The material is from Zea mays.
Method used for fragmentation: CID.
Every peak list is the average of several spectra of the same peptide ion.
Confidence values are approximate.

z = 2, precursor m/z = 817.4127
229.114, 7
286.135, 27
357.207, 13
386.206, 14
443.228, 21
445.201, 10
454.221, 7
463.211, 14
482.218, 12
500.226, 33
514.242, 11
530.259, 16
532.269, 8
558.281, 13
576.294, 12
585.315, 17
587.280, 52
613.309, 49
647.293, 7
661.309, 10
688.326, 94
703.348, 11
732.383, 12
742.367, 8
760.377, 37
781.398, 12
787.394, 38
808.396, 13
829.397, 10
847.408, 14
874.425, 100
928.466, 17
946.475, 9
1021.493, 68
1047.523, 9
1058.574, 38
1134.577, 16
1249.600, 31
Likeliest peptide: DLGVDLFSVTGSGPGGR (confidence 0.99)
Mods: none
Calculated mass: 1632.8107 Da
Share of listed intensity explained: 84%
Fragment matches:
229.114, 7 "b_2"
286.135, 27 "b_3"
357.207, 13 "none"
386.206, 14 "y_4"
443.228, 21 "y_5"
445.201, 10 "none"
454.221, 7 "none"
463.211, 14 "internal-DLFS"
482.218, 12 "b_5-H2O"
500.226, 33 "b_5"
514.242, 11 "none"
530.259, 16 "y_6"
532.269, 8 "none"
558.281, 13 "none"
576.294, 12 "none"
585.315, 17 "a_6"
587.280, 52 "y_7"
613.309, 49 "b_6"
647.293, 7 "none"
661.309, 10 "none"
688.326, 94 "y_8"
703.348, 11 "y_15++"
732.383, 12 "a_7"
742.367, 8 "b_7-H2O"
760.377, 37 "b_7"
781.398, 12 "none"
787.394, 38 "y_9"
808.396, 13 "prec-H2O++"
829.397, 10 "b_8-H2O"
847.408, 14 "b_8"
874.425, 100 "y_10"
928.466, 17 "b_9-H2O"
946.475, 9 "b_9"
1021.493, 68 "y_11"
1047.523, 9 "b_10"
1058.574, 38 "none"
1134.577, 16 "y_12"
1249.600, 31 "y_13"